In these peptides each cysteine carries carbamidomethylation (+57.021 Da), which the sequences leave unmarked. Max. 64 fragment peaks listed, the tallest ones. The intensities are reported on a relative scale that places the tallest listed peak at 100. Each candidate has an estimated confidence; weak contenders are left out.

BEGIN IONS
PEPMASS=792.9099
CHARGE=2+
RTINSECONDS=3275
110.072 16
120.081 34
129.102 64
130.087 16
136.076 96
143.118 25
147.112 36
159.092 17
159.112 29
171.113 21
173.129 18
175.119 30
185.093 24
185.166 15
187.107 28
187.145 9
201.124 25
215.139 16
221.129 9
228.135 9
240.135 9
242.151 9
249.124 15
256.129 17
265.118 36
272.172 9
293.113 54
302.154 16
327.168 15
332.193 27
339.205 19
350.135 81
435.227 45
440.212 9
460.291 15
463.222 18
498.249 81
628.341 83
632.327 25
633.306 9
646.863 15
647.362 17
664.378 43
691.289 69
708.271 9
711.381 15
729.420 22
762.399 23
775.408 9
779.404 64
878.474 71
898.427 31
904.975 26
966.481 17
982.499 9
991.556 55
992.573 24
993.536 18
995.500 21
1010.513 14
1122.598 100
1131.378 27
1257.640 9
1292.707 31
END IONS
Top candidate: YEGIMLVDGFKGQK [99%]
PTMs: none; Formula: C72H113N17O21S; Theoretical neutral mass: 1583.8018 Da; Matched intensity: 52%; Source protein: Leucine--tRNA ligase, cytoplasmic (LARS1, Q9P2J5); Position in protein: 473-486; Species: Homo sapiens; Stretches of unproven order: G9-F10, G12-Q13
Fragment matches:
- imm(F), 120.081
- y1-18, 129.102
- y1-17, 130.087
- imm(Y), 136.076
- GI-28 internal, 143.118
- y1, 147.112
- GI internal, 171.113
- a2, 265.118
- b2, 293.113
- GIM internal, 302.154
- y3, 332.193
- b3, 350.135
- a4, 435.227
- y4, 460.291
- b4, 463.222
- y6, 664.378
- y13(2+), 711.381
- y7, 779.404
- y8, 878.474
- y9, 991.556
- y10, 1122.598
- y12, 1292.707

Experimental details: Sample species: Homo sapiens. How were the ions fragmented? By HCD.